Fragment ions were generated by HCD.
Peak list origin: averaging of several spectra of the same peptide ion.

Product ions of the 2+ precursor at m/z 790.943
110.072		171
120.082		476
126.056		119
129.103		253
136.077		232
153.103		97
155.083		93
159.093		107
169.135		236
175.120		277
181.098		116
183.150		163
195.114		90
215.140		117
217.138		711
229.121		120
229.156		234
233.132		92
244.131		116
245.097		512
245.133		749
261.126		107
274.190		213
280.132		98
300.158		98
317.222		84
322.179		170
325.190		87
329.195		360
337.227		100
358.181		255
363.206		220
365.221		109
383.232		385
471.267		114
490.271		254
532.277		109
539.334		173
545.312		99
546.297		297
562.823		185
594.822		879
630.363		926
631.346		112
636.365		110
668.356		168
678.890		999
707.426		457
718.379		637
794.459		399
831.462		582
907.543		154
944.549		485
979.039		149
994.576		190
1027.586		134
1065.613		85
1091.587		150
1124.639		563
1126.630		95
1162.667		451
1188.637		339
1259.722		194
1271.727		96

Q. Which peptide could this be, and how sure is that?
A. Q[Gln->pyro-Glu]LPPPASLSPAPLPGR [confident, 99%]

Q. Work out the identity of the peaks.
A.
y(1) 175.120
b(3) 322.179
y(3) 329.195
int. PPPA 363.206
int. PLPG 365.221
y(5) 539.334
y(13) 2+ 630.363
y(14) 2+ 678.890
y(7) 707.426
y(8) 794.459
y(9) 907.543
y(10) 994.576
y(11) 1065.613
y(12) 1162.667
y(13) 1259.722

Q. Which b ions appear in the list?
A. b3.

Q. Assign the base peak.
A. The m/z 678.890 peak is y(14) 2+, meaning the last 14 residues (PPPASLSPAPLPGR), charge 2+.